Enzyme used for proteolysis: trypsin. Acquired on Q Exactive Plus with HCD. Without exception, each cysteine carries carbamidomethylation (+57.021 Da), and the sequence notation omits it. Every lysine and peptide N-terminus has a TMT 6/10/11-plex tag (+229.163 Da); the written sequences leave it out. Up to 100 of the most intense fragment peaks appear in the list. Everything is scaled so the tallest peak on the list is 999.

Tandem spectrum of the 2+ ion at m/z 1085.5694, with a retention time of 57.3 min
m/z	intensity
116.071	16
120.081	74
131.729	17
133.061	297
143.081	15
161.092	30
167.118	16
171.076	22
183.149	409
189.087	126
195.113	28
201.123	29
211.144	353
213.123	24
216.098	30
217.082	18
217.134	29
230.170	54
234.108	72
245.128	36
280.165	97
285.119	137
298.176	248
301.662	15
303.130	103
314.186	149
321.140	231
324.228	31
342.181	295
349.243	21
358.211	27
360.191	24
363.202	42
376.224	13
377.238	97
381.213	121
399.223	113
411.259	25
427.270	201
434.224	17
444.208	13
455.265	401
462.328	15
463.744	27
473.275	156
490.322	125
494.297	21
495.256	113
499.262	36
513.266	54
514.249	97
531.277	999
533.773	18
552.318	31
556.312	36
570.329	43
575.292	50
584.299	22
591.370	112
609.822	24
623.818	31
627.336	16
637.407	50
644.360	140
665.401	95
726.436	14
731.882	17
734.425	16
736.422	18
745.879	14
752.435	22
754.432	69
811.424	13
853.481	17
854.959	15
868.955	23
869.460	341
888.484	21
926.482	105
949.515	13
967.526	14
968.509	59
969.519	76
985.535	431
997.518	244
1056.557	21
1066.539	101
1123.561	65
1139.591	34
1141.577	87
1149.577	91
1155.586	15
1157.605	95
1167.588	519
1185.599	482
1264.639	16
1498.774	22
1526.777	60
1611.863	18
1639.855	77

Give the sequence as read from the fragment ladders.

The precursor ion (m/z 1085.5694, charge 2+) has a neutral mass of 2169.124 Da.

Beginning at water plus a proton (19.018), read the y ions from the C-terminus:
y1 133.061: +114.043 = N
y2 234.108: +101.047 = T
y3 321.140: +87.032 = S
y4 434.224: +113.084 = L/I
y5 531.277: +97.053 = P
y6 644.360: +113.083 = L/I
y8 888.484: +244.124 = a gap consistent with F + P, or L/I + M
y9 985.535: +97.051 = P
How far from the last y ion to MH+? 1184.60 = a stretch of undetermined residues

Beginning at a proton (1.007), read the b ions from the N-terminus:
b1 377.238: +376.231 = F with the terminal +229.16
b2 490.322: +113.084 = L/I
b3 591.370: +101.048 = T
b4 754.432: +163.062 = Y
b5 869.460: +115.028 = D
b6 926.482: +57.022 = G
b7 997.518: +71.036 = A
b9 1185.599: +188.081 = a gap consistent with G + M, or S + T
b(n) 1526.777: +341.178 = a stretch of undetermined residues
b(n) 1639.855: +113.078 = L/I

That gives FLTYDGA{188.081}P{244.124}LPLSTN; these steps do not settle the rest. Mass does not tell L from I, so L stands for either.

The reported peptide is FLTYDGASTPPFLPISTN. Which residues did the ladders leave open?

- ST: calculated 188.080, observed 188.081
- PF: calculated 244.121, observed 244.124
Total: 2169.120 Da calculated, 2169.124 Da from the precursor.

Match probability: 99%
Marked peaks: 133.06: y1 | 234.11: y2 | 321.14: y3 | 434.22: y4 | 531.28: y5 | 644.36: y6 | 888.48: y8 | 985.54: y9 | 377.24: b1 | 490.32: b2 | 591.37: b3 | 754.43: b4 | 869.46: b5 | 926.48: b6 | 997.52: b7 | 1185.60: b9 | 1526.78: b12 | 1639.86: b13 | 216.10: y2-H2O | 217.08: y2-NH3 | 303.13: y3-H2O | 513.27: y5-H2O | 514.25: y5-NH3 | 627.34: y6-NH3 | 967.53: y9-H2O | 968.51: y9-NH3 | 736.42: b4-H2O | 1066.54: b8-H2O | 1167.59: b9-H2O | 1264.64: b10-H2O | 349.24: a1 | 462.33: a2 | 726.44: a4 | 969.52: a7 | 1157.61: a9 | 1498.77: a12 | 1611.86: a13 | 161.09: int. ST-CO | 167.12: int. PP-CO | 171.08: int. ST-H2O | 183.15: int. LP-CO | 189.09: int. ST | 195.11: int. PP | 201.12: int. IS | 211.14: int. LP | 217.13: int. PF-CO | 245.13: int. PF | 280.17: int. PIS-H2O | 298.18: int. PIS | 324.23: int. LPI | 342.18: int. PPF | 358.21: int. PFL | 399.22: int. PIST | 411.26: int. LPIS | 455.27: int. PPFL | 552.32: int. PPFLP | 665.40: int. PPFLPI | 120.08: imm. F | 230.17: cleaved tag